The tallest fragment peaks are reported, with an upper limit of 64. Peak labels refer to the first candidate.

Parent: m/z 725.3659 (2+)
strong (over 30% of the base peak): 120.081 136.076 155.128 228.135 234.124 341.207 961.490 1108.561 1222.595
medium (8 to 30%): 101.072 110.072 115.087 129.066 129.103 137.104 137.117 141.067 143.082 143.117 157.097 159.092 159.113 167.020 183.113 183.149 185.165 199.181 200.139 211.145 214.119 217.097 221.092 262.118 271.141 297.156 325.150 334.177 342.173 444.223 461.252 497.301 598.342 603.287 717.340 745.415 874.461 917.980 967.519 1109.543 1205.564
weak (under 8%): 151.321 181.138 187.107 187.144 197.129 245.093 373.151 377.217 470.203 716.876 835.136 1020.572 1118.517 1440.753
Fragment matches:
155.13  y1
341.21  y2
497.30  y4
598.34  y5
745.42  y6
874.46  y7
961.49  y8
1108.56  y9
1222.60  y10
129.07  b2
228.14  b3
1109.54  b11
137.12  y1-H2O
1205.56  y10-NH3
603.29  y10-NH3++
325.15  b4-NH3
101.07  a2
200.14  a3
129.10  internal GV-CO
157.10  internal GV
214.12  internal VN
234.12  internal NF-CO
262.12  internal NF
271.14  internal GVN
444.22  internal TGVW
120.08  F immonium
159.09  W immonium
Hits:
* AGVNFSEFTGVWK[+8.0142] (near certain)
Calculated mass: 1448.7180 Da
Precursor error: -0.5 ppm
Intensity explained: 66%
Cleavages seen: 10 of 12
Source protein: Programmed cell death protein 6 (PDCD6, O75340)
Protein positions: 78-90

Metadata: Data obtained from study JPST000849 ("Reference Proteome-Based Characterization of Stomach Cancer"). Sample species: Homo sapiens. Recorded for this sample: strain: SNU-1; material: cells; health: stomach cancer; fraction: fraction 7. The digest was prepared with trypsin. Acquisition: HCD on Q Exactive.